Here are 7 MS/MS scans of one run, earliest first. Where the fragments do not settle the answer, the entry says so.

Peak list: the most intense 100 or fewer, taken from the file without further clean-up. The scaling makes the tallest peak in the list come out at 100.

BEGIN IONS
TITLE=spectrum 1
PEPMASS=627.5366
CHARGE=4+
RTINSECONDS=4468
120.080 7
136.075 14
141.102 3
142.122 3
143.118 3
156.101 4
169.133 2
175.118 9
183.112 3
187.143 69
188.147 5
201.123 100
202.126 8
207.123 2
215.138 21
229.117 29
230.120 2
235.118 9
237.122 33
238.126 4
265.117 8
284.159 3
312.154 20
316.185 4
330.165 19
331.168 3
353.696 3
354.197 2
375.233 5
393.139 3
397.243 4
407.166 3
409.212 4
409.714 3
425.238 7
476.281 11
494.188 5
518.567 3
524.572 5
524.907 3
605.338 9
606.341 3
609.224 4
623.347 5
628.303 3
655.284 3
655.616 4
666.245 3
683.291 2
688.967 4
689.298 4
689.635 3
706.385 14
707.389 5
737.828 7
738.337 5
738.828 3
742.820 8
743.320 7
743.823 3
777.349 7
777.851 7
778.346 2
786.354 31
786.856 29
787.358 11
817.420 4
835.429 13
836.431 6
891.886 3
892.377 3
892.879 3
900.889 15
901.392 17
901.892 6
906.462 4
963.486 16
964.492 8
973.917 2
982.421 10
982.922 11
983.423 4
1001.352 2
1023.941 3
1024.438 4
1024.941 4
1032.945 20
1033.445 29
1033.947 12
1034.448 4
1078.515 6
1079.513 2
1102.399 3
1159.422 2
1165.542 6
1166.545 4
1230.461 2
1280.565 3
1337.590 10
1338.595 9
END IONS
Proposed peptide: DITITYNDPHGDSN[Ammonia-loss]GAETFTSIR
How sure: 0.70
Marked peaks:
y1: 175.118
y3: 375.233
y4: 476.281
y5: 623.347
y10: 1078.515
y11: 1165.542
y12: 1280.565
y13: 1337.590
y14^2: 737.828
y15^2: 786.354
y15^3: 524.572
y17^2: 900.889
y18^2: 982.421
y18^3: 655.284
y19^2: 1032.945
y19^3: 688.967
b2: 229.117
b3: 330.165
b17^2: 892.377
y5-H2O: 605.338
y6-H2O: 706.385
y6-H2O^2: 353.696
y7-H2O: 835.429
y8-H2O: 906.462
y9-H2O: 963.486
y15-H2O^2: 777.349
y17-H2O^2: 891.886
y19-H2O^2: 1023.941
y19-NH3^2: 1024.438
b3-H2O: 312.154
b4-H2O: 425.238
a2: 201.123
int. IT-CO: 187.143
int. PH-CO: 207.123
int. IT: 215.138
int. PH: 235.118
int. TY-CO: 237.122
int. TY: 265.117
int. TIT: 316.185
int. YND: 393.139
int. DPHG: 407.166
int. TYND: 494.188
F immonium: 120.080
Y immonium: 136.075
int. IT-CO 13C: 188.147
a2 13C: 202.126
b2 13C: 230.120
int. TY-CO 13C: 238.126
b3 13C: 331.168
y6-H2O^2 13C: 354.197
y15^3 13C: 524.907
y5-H2O 13C: 606.341
y18^3 13C: 655.616
y19^3 13C: 689.298
y19^3 13C2: 689.635
y6-H2O 13C: 707.389
y15-H2O^2 13C: 777.851
y15^2 13C: 786.856
y15^2 13C2: 787.358
y7-H2O 13C: 836.431
b17^2 13C: 892.879
y17^2 13C: 901.392
y17^2 13C2: 901.892
y9-H2O 13C: 964.492
y18^2 13C: 982.922
y18^2 13C2: 983.423
y19-NH3^2 13C: 1024.941
y19^2 13C: 1033.445
y19^2 13C2: 1033.947
y19^2 13C3: 1034.448
y10 13C: 1079.513
y11 13C: 1166.545
y13 13C: 1338.595

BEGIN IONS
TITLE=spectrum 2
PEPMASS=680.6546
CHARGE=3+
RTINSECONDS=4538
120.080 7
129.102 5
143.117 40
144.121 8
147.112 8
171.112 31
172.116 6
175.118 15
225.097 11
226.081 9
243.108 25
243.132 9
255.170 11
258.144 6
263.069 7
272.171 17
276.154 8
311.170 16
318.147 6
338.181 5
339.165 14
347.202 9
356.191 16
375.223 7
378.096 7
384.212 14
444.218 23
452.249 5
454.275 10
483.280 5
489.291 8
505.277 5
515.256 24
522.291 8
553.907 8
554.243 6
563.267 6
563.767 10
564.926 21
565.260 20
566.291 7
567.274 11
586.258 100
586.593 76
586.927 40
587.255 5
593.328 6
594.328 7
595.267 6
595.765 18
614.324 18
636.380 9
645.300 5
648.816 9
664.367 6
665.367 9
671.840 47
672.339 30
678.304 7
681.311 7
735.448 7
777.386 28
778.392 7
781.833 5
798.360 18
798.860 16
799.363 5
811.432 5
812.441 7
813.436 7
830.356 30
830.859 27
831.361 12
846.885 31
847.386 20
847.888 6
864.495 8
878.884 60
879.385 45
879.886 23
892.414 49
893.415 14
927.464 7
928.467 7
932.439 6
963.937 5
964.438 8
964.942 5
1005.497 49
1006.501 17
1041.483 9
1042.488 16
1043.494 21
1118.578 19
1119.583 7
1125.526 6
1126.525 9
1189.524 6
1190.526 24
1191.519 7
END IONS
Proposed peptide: LGLPPSDISEM[Oxidation]LASEDATR and a sodium ion in place of a proton (+21.982 Da), position not fixed by the fragments
How sure: 0.90
Marked peaks:
y1: 175.118
y3: 347.202
y6: 678.304
y14^2: 781.833
y15^2: 830.356
y16^2: 878.884
y16^3: 586.258
y18^2: 963.937
b2: 171.112
y4-H2O: 444.218
y15-CH4SO^2: 798.360
y16-CH4SO^2: 846.885
a2: 143.117
a2 13C: 144.121
b2 13C: 172.116
y16^3 13C: 586.593
y16^3 13C2: 586.927
y15-CH4SO^2 13C: 798.860
y15-CH4SO^2 13C2: 799.363
y15^2 13C: 830.859
y15^2 13C2: 831.361
y16-CH4SO^2 13C: 847.386
y16-CH4SO^2 13C2: 847.888
y16^2 13C: 879.385
y16^2 13C2: 879.886
y18^2 13C: 964.438
y18^2 13C2: 964.942

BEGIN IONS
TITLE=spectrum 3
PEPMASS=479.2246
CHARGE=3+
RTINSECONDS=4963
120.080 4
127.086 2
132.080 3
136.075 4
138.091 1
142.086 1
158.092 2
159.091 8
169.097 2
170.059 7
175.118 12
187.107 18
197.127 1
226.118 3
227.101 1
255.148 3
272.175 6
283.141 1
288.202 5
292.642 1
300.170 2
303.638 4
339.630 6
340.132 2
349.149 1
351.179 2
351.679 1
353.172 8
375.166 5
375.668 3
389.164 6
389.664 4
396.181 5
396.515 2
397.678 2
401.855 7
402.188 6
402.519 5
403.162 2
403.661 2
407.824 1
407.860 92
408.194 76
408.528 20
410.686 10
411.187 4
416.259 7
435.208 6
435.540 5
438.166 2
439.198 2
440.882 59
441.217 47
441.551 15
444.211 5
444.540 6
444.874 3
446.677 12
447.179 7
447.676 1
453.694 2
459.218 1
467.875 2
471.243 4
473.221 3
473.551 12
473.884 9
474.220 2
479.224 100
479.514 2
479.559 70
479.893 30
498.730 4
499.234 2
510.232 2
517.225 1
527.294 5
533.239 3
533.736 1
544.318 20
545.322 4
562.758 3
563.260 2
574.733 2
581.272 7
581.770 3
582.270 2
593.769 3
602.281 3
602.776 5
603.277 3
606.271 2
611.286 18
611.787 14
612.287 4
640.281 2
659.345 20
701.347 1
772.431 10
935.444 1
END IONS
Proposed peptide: DVPQWLDQQIR, carrying a calcium ion in place of two protons (+37.947 Da) at an undetermined site
How sure: 0.90
Marked peaks:
y1: 175.118
y2: 288.202
y3: 416.259
y4: 544.318
y5^2: 349.149
y7^2: 498.730
y8^2: 562.758
y9^2: 611.286
y9^3: 407.860
y10^3: 440.882
y1-NH3: 158.092
y4-NH3: 527.294
y9-H2O^2: 602.281
y9-NH3^2: 602.776
a2: 187.107
prec-H2O^3: 473.221
prec-NH3^3: 473.551
prec^3: 479.224
W immonium: 159.091
y9^3 13C: 408.194
y9^3 13C2: 408.528
y10^3 13C: 441.217
y10^3 13C2: 441.551
prec-NH3^3 13C: 473.884
prec-NH3^3 13C2: 474.220
prec^3 13C: 479.559
prec^3 13C2: 479.893
y7^2 13C: 499.234
y4 13C: 545.322
y8^2 13C: 563.260
y9-NH3^2 13C: 603.277
y9^2 13C: 611.787
y9^2 13C2: 612.287

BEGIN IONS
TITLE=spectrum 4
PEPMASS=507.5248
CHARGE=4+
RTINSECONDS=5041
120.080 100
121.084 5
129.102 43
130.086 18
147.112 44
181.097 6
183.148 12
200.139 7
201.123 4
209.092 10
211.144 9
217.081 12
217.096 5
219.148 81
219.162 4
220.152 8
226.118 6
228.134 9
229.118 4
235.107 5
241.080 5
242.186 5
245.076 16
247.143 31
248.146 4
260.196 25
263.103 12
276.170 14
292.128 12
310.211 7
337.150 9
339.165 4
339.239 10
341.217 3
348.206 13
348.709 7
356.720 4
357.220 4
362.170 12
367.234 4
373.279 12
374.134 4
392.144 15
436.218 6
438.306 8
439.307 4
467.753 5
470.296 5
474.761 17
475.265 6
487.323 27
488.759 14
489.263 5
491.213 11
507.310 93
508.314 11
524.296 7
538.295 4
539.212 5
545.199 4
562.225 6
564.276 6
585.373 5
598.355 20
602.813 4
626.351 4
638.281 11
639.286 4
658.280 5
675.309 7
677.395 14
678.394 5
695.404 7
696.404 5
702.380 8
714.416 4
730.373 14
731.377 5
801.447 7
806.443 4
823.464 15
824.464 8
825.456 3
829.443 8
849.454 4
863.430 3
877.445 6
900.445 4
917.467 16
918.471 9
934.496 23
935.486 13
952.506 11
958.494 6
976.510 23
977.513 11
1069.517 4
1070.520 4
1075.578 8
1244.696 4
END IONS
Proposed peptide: VFDEFKPLVEE[Dehydrated]PQNLIK
How sure: 0.80
Other contenders: VFDEFKPLVE[Dehydrated]EPQNLIK - 0.05
Marked peaks for the first candidate:
y1: 147.112
y2: 260.196
y3: 373.279
y4: 487.323
y6^2: 356.720
y7: 823.464
y8: 952.506
y12^2: 695.404
b2: 247.143
b3: 362.170
b4: 491.213
b5: 638.281
b7: 863.430
b8: 976.510
b8^2: 488.759
b9: 1075.578
b9^2: 538.295
b10^2: 602.813
y1-H2O: 129.102
y1-NH3: 130.086
y2-H2O: 242.186
y4-NH3: 470.296
y5-NH3: 598.355
y6-NH3^2: 348.206
y7-NH3: 806.443
y8-H2O: 934.496
y8-NH3: 935.486
y8-H2O^2: 467.753
y11-NH3: 1244.696
b8-H2O: 958.494
a2: 219.148
int. E[Dehydrated]P-CO: 181.097
int. PL-CO: 183.148
int. NL-CO: 200.139
int. VE-CO: 201.123
int. E[Dehydrated]P: 209.092
int. PL: 211.144
int. DE-CO: 217.081
int. PQ: 226.118
int. NL: 228.134
int. VE: 229.118
int. FD-CO: 235.107
int. EE[Dehydrated]: 241.080
int. DE: 245.076
int. FD: 263.103
int. FK: 276.170
int. PLV: 310.211
int. E[Dehydrated]PQ: 337.150
int. KPL: 339.239
int. NLI: 341.217
int. FDE-H2O: 374.134
int. FDE: 392.144
int. KPLV: 438.306
int. FDEF: 539.212
F immonium: 120.080
F immonium 13C: 121.084
a2 13C: 220.152
b2 13C: 248.146
y6-NH3^2 13C: 348.709
y6^2 13C: 357.220
int. KPLV 13C: 439.307
b8^2 13C: 489.263
b5 13C: 639.286
y7 13C: 824.464
b8 13C: 977.513

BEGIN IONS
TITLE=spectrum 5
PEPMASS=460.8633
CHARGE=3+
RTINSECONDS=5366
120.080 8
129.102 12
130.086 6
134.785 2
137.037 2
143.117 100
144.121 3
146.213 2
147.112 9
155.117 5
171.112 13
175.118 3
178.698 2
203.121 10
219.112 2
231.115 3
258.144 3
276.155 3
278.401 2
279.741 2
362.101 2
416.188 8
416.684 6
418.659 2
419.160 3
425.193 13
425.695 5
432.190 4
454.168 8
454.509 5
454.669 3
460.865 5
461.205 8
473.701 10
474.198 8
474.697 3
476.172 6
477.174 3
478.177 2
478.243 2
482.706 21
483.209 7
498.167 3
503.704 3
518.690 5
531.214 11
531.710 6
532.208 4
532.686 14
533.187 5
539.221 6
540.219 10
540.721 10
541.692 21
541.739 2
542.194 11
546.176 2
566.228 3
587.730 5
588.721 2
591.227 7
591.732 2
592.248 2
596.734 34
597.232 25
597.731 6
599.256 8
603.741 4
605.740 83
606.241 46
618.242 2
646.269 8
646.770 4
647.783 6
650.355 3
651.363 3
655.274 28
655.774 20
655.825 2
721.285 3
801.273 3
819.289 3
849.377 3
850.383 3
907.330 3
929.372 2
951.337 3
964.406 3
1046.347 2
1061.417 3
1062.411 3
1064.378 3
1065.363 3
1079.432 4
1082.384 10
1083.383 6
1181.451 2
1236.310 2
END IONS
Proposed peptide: AVMDDFAAFVEK and a calcium ion in place of two protons (+37.947 Da), position not fixed by the fragments
How sure: 0.90
Marked peaks:
y1: 147.112
y7: 849.377
y7^2: 425.193
y8: 964.406
y8^2: 482.706
y9: 1079.432
y9^2: 540.219
y10^2: 605.740
y11^2: 655.274
b2: 171.112
y1-H2O: 129.102
y1-NH3: 130.086
y7-H2O^2: 416.188
y7-NH3^2: 416.684
y8-H2O^2: 473.701
y9-H2O: 1061.417
y9-NH3: 1062.411
y9-H2O^2: 531.214
y10-H2O^2: 596.734
y11-H2O^2: 646.269
a2: 143.117
prec^3: 460.865
int. VM-CO: 203.121
int. FA: 219.112
int. VM: 231.115
int. MDD: 362.101
F immonium: 120.080
a2 13C: 144.121
y7^2 13C: 425.695
y8^2 13C: 483.209
y9^2 13C: 540.721
y10-H2O^2 13C: 597.232
y10-H2O^2 13C2: 597.731
y10^2 13C: 606.241
y11-H2O^2 13C: 646.770
y11^2 13C: 655.774
y7 13C: 850.383

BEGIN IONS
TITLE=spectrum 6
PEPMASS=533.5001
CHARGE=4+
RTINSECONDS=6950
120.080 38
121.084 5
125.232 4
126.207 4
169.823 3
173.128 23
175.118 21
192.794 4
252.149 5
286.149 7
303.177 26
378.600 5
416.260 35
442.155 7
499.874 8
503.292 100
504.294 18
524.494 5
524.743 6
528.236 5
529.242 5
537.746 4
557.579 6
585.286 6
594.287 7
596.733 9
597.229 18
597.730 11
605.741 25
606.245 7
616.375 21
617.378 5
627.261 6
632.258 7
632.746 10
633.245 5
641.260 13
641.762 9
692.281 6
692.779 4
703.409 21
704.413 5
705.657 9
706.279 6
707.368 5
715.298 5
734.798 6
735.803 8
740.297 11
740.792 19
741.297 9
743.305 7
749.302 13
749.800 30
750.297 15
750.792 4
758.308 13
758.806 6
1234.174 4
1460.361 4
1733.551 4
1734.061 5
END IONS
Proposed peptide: QSEDEELLIDAFSLSLQR plus a calcium ion in place of two protons (+37.947 Da), site not determined
How sure: 0.90
Marked peaks:
y1: 175.118
y2: 303.177
y3: 416.260
y4: 503.292
y4^2: 252.149
y5: 616.375
y6: 703.409
y9^2: 537.746
y10^2: 594.287
y12^2: 707.368
y2-NH3: 286.149
y10-H2O^2: 585.286
b4-H2O: 442.155
F immonium: 120.080
F immonium 13C: 121.084
y4 13C: 504.294
y5 13C: 617.378
y6 13C: 704.413

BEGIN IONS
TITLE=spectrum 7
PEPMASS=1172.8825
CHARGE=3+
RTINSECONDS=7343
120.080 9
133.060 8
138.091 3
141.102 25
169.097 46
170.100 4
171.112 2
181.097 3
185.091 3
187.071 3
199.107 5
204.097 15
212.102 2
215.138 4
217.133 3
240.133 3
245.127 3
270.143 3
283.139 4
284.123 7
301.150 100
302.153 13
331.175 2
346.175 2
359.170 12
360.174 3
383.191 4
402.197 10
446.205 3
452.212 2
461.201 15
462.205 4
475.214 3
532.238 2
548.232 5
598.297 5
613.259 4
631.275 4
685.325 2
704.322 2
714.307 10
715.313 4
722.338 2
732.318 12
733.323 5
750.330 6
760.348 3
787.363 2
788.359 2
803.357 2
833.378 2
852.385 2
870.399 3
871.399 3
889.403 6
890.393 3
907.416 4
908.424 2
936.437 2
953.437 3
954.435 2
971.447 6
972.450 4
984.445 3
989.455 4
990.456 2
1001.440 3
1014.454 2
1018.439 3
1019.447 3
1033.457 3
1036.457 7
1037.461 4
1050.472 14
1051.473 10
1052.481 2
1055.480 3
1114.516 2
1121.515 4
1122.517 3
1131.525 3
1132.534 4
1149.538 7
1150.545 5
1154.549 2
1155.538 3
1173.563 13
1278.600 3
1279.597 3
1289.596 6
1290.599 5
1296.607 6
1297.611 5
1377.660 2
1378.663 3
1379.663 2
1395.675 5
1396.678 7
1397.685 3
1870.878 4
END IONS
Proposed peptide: EIGTSSGQFELFVTTANSPFNPAAPTFDSTTPAN
How sure: 0.99
Marked peaks:
y1: 133.060
y2: 204.097
y3: 301.150
y4: 402.197
y10: 1050.472
y11: 1121.515
y13: 1289.596
b8: 760.348
b9: 907.416
b10: 1036.457
b11: 1149.538
b12: 1296.607
b13: 1395.675
y2-NH3: 187.071
y3-H2O: 283.139
y3-NH3: 284.123
b4-H2O: 383.191
b9-H2O: 889.403
b9-NH3: 890.393
b10-H2O: 1018.439
b11-H2O: 1131.525
b12-H2O: 1278.600
b13-H2O: 1377.660
a2: 215.138
int. PA-CO: 141.102
int. PA: 169.097
int. IG: 171.112
int. PT-H2O: 181.097
int. SP: 185.091
int. PT: 199.107
int. NP: 212.102
int. PF-CO: 217.133
int. PAA: 240.133
int. PF: 245.127
int. APT: 270.143
int. PTF: 346.175
int. PFN: 359.170
int. NSPF: 446.205
int. PTFD: 461.201
int. PTFDS: 548.232
int. PFNPAA: 598.297
F immonium: 120.080
int. PA 13C: 170.100
y3 13C: 302.153
int. PFN 13C: 360.174
int. PTFD 13C: 462.205
b9 13C: 908.424
b10-H2O 13C: 1019.447
b10 13C: 1037.461
y10 13C: 1051.473
y10 13C2: 1052.481
y11 13C: 1122.517
b11-H2O 13C: 1132.534
b11 13C: 1150.545
b12-H2O 13C: 1279.597
y13 13C: 1290.599
b12 13C: 1297.611
b13-H2O 13C: 1378.663
b13-H2O 13C2: 1379.663
b13 13C: 1396.678
b13 13C2: 1397.685

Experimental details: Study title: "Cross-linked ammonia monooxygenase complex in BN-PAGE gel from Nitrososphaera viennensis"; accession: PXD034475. The sample under study is from Nitrososphaera viennensis EN76. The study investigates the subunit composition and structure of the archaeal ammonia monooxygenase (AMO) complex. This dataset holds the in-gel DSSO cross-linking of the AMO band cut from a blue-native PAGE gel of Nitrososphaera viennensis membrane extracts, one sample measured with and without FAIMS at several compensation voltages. Experimental condition: strain: EN76; material: membrane protein complex (ammonia monooxygenase band); treatment: DSSO cross-linking; medium: freshwater medium with ammonium chloride and pyruvate, continuous culture; extract: DDM membrane extract, BN-PAGE band 7. Proteolysis: trypsin. Fragmentation was carried out by HCD, with Q Exactive HF as the instrument.